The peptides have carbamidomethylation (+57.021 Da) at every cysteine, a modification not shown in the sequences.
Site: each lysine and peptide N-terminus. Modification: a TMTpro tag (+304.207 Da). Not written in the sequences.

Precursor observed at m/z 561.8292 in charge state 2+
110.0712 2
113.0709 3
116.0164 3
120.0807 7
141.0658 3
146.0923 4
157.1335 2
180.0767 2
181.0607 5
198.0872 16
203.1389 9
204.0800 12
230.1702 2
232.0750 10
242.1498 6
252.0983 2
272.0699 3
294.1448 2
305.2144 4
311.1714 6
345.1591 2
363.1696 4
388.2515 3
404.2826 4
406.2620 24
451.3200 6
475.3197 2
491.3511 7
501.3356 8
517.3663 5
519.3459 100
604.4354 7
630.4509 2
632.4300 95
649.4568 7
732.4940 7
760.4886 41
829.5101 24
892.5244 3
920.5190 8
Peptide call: TILQCAL - 95%
Modified residues: only the fixed ones
Molecular formula: C43[13C]7H88N10[15N]2O14S
Theoretical neutral mass: 1121.6439 Da
Precursor mass error: -0.1 ppm
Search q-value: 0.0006
Neutral mass: 1121.644 Da
Termini: one end was not made by the enzyme
Order not shown by the fragments: A6-L7
Identified fragments: y2 at 203.1389, internal CA-CO at 204.0800, internal CA at 232.0750, internal LQ at 242.1498, cleaved tag at 305.2144, y3-H2O at 345.1591, y3 at 363.1696, b1 at 406.2620, a2 at 491.3511, b2-H2O at 501.3356, b2 at 519.3459, a3 at 604.4354, b3 at 632.4300, a4 at 732.4940, b4 at 760.4886, a5 at 892.5244, b5 at 920.5190

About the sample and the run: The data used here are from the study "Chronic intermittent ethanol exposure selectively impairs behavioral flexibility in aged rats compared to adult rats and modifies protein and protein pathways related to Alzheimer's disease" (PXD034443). Derived from Rattus norvegicus. Sample details: material: hippocampus; time: young adult (8 weeks old at start); tmt mix: ethanol gavage and water gavage rats; fraction: 7. The enzyme used for digestion was trypsin. Run on Q Exactive HF.